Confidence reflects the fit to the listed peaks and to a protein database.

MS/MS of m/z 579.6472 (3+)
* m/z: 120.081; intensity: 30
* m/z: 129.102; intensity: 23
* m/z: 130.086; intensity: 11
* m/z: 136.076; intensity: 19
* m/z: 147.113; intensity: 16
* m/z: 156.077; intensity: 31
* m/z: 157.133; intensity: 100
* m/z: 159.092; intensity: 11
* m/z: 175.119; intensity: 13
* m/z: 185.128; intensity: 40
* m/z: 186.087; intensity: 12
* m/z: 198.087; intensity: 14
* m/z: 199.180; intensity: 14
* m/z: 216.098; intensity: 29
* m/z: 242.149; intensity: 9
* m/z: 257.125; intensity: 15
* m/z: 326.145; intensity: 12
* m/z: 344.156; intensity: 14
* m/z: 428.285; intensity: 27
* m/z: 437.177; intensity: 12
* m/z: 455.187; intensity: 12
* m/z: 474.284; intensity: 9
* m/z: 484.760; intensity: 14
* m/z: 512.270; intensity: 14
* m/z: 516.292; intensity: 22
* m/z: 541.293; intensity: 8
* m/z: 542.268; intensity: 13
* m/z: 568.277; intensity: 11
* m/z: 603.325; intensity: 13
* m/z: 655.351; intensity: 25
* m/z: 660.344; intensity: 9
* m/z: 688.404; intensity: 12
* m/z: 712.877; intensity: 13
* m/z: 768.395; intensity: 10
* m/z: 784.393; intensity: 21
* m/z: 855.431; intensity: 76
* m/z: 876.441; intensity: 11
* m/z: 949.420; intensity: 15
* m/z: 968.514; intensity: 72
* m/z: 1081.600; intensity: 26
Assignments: y1 156.077, a2 157.133, b2 185.128, int. QG 186.087, int. SQ-18 198.087, int. SQ 216.098, int. LQ 242.149, y2 257.125, int. QGAS 344.156, y8(2+) 484.760, y4 542.268, y5 655.351, y13(2+) 712.877, y14-17(2+) 768.395, y6 784.393, y7 855.431, y8 968.514, y9 1081.600
Best match: ALQGASQIIAEIRETH
How sure: 0.99
Lower-ranked matches: none
PTMs: none
Molecular formula: C74H125N23O25
Monoisotopic mass: 1735.9217 Da
Matched intensity: 62%
From protein: Dynamin-1-like protein (DNM1L, O00429)

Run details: Biological source: Homo sapiens. The sample: material: high-grade serous ovarian tumour tissue; clinical group: high-grade serous ovarian cancer. Fragmented using HCD.